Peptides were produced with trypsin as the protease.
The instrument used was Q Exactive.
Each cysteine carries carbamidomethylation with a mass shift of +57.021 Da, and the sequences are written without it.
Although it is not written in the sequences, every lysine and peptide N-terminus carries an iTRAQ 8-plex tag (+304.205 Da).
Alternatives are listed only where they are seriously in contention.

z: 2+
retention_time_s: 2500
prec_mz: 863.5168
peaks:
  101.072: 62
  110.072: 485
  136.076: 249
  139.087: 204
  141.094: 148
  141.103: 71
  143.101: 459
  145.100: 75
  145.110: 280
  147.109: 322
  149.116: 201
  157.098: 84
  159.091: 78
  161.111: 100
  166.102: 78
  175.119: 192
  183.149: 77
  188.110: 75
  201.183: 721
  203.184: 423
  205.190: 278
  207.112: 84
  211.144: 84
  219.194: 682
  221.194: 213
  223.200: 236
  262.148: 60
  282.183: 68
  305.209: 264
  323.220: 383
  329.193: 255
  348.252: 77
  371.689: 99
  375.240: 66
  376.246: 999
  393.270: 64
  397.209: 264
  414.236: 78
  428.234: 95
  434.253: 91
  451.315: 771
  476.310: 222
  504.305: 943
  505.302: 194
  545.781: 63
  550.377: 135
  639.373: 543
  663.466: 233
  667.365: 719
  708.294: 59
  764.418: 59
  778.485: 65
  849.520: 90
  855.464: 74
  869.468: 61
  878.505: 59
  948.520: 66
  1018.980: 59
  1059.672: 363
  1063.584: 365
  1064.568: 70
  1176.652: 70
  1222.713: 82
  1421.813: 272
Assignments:
- 451.315: y1
- 550.377: y2
- 663.466: y3
- 778.485: y4
- 849.520: y5
- 1059.672: y7
- 1222.713: y8
- 376.246: b1
- 504.305: b2
- 667.365: b3
- 764.418: b4
- 948.520: b6
- 1063.584: b7
- 1176.652: b8
- 348.252: a1
- 476.310: a2
- 639.373: a3
- 183.149: PI-CO internal
- 211.144: PI internal
- 136.076: imm. Y
- 305.209: whole tag
Best hit: AQYPIADLVK - confident
Mods: only the fixed ones | Elemental formula: C66[13C]14H132N18[15N]2O21 | Share of listed intensity explained: 45% | Cleavages seen: 9 of 9